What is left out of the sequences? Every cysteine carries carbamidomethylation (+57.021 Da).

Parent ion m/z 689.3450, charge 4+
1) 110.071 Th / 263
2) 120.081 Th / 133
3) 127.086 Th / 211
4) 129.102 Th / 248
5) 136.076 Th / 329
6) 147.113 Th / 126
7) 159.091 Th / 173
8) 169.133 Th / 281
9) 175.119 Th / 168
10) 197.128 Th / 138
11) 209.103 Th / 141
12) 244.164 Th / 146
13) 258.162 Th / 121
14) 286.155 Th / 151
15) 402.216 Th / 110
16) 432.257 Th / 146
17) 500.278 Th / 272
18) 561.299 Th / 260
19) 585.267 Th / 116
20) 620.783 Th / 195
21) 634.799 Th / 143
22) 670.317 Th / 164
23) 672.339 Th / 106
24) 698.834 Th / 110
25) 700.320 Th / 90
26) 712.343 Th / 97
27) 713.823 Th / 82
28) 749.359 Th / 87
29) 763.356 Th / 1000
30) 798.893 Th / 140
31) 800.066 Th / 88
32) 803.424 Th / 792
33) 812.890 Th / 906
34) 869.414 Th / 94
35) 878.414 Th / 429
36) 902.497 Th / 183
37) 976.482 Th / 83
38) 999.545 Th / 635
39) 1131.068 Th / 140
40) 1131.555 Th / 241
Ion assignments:
175.119 → y1 +R
432.257 → y3 +KE
561.299 → y4 +E
803.424 → y6 +LE
402.216 → y6++
902.497 → y7 +V
999.545 → y8 +P
500.278 → y8++
1131.068 → y18++
800.066 → y19+++ +H
286.155 → b2 +VW
698.834 → b11++
763.356 → b12++ +E
812.890 → b13++ +V
878.414 → b14++ +M
869.414 → b14-H2O++
258.162 → a2
169.133 → internal PV-CO
197.128 → internal PV
209.103 → internal AH
110.071 → immonium H
136.076 → immonium Y
159.091 → immonium W
Leading candidate: VWAHYEERPVEEVMPVLEEKER
Confidence: confident, 99%
Elemental formula: C123H188N32O38S
Calculated mass: 2753.3483 Da
Precursor mass error: +0.9 ppm
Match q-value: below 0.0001
Protein match: Staphylococcal nuclease domain-containing protein 1 (Snd1, Q78PY7)
Protein's organism: Mus musculus
Order not shown by the fragments: V1-W2, Y5-E11, L17-E18, K20-E21

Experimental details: The sample derives from Mus musculus. Digestion of the proteins employed trypsin. Fragmentation: HCD; instrument: Orbitrap Exploris 480.